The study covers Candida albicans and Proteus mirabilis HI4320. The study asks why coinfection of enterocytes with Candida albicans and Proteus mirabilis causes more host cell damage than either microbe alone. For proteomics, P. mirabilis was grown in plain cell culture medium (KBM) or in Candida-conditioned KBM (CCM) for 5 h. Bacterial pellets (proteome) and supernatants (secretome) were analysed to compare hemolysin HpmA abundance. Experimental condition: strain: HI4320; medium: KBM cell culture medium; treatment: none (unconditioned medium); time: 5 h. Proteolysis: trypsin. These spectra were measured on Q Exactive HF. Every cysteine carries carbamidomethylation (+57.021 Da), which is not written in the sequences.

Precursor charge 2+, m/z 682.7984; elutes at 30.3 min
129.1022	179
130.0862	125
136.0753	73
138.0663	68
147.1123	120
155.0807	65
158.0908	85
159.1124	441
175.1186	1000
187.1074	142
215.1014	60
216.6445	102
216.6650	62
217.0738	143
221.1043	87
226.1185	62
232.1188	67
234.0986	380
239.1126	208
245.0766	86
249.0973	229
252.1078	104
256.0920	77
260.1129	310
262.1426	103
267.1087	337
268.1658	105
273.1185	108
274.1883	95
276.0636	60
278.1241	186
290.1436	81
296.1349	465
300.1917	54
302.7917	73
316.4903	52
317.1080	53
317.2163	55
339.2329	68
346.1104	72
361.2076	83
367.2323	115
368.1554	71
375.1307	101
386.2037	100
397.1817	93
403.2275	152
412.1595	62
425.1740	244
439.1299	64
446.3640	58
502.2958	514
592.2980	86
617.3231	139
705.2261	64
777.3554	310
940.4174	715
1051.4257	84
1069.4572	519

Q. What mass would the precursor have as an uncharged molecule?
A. M = (m/z − 1.00728) × 2 = 1363.582 Da.

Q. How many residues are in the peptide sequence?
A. 11 residues.

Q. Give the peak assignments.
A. {"y(1)+": 175.1186, "y(2)+": 290.1436, "y(3)+": 403.2275, "y(4)+": 502.2958, "y(5)+": 617.3231, "y(6)+": 777.3554, "y(7)+": 940.4174, "y(8)+": 1069.4572, "b(3)+": 296.1349, "b(4)+": 425.1740, "y(1)-NH3+": 158.0908, "y(2)-NH3+": 273.1185, "y(3)-NH3+": 386.2037, "b(3)-H2O+": 278.1241, "a(4)+": 397.1817, "internal-DV-CO": 187.1074, "internal-DV": 215.1014, "internal-TH-H2O": 221.1043, "internal-TH": 239.1126, "internal-HE-H2O": 249.0973, "internal-HE": 267.1087, "internal-CD": 276.0636, "internal-THE": 368.1554, "internal-CDV": 375.1307, "internal-YCD": 439.1299, "imm(Y)": 136.0753}

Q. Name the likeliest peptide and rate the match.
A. GTHEYCDVLDR
Match confidence: very high, 99%
Other contenders: none close

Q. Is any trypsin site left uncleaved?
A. Zero.